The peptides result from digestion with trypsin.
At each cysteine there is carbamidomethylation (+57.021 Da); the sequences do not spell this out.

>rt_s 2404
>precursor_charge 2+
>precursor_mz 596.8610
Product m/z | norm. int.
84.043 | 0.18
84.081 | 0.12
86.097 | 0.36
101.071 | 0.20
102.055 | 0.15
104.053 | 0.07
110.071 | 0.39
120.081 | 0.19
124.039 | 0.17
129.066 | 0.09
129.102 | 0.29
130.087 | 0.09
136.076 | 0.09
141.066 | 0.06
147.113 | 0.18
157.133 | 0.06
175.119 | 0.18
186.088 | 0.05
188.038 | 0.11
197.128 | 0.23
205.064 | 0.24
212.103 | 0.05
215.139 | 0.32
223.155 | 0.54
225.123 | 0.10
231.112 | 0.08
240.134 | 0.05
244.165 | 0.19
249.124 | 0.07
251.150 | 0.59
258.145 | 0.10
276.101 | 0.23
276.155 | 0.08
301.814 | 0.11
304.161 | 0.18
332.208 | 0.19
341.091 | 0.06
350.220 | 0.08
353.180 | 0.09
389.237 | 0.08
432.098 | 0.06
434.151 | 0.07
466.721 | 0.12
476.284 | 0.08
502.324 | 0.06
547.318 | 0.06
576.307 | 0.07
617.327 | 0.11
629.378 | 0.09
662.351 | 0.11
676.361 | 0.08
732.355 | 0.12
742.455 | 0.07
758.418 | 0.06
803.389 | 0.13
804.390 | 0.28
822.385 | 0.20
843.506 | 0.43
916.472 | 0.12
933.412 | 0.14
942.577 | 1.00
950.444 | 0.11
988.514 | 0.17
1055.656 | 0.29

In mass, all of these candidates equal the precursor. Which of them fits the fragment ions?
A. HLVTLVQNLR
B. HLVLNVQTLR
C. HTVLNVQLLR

Answer: A

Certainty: near certain
Peak labels:
- y8, 942.58
- b2, 251.15
- a2, 223.16
- y7, 843.51
- imm. H, 110.07
- imm. L/I, 86.10
- y9, 1055.66
- imm. Q, 101.07
- b6^2+, 332.21
- y1, 175.12
- imm. Q-NH3, 84.04
- y5, 629.38
- b3, 350.22
- y6, 742.46